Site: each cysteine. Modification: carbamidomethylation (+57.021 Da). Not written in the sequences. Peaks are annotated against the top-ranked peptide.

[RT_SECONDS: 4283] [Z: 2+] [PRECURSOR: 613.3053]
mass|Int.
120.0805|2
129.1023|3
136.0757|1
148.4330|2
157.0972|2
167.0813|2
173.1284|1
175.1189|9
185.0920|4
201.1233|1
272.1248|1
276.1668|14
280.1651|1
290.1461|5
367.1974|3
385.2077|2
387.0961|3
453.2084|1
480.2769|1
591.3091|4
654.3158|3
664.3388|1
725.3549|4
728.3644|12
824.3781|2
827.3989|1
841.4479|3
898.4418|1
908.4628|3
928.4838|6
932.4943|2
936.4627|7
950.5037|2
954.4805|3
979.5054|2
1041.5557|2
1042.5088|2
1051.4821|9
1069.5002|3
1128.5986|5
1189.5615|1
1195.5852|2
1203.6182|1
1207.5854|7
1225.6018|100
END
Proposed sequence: not identified
Measured neutral mass: 1224.596 Da

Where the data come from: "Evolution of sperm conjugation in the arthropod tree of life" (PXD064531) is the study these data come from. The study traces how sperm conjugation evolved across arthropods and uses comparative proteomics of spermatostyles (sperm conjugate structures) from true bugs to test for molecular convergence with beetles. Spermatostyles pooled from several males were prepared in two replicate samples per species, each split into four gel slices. Recorded for this sample: organism: Cuerna striata; material: spermatostyles (pooled from several males); extract: SDS-PAGE gel slice, in-gel tryptic digest; fraction: gel slice 3. Digestion was done with trypsin. Which instrument? Orbitrap Fusion Lumos.